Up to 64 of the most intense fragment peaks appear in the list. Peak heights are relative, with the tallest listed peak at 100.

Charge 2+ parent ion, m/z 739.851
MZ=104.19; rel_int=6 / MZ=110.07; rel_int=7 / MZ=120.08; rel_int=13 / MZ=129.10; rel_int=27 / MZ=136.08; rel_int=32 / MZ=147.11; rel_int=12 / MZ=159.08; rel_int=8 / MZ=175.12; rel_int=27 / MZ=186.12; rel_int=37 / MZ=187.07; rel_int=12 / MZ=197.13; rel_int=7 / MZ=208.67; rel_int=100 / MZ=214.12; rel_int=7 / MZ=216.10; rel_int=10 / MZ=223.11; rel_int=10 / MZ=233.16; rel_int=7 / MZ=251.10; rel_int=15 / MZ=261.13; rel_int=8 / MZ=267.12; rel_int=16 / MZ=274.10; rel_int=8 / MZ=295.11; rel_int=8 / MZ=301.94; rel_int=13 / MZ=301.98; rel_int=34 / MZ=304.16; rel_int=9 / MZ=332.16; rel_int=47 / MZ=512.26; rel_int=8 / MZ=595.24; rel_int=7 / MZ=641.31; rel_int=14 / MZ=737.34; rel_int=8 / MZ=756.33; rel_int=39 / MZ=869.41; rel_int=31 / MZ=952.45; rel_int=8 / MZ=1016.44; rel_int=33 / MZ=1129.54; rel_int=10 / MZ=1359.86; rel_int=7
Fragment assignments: y1 at 175.12; y2 at 304.16; y4 at 512.26; y5 at 641.31; y6 at 756.33; y7 at 869.41; y8 at 1016.44; y9 at 1129.54; b2 at 251.10; y8-CH4SO at 952.45; b3-H2O at 332.16; a2 at 223.11; int. IM[+15.9949] at 261.13; imm(H) at 110.07; imm(Y) at 136.08
Best candidate: YSVIM[+15.9949]LDEAHER, leaning or YSVIM[+15.9949]IDEAHER, doubtful

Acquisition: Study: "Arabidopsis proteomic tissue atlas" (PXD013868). Sample source (organism): Arabidopsis thaliana. Recorded for this sample: strain: Columbia-0; genotype: wild type. Protein cleavage by trypsin. Tandem mass spectra were obtained on Q Exactive HF by means of HCD fragmentation.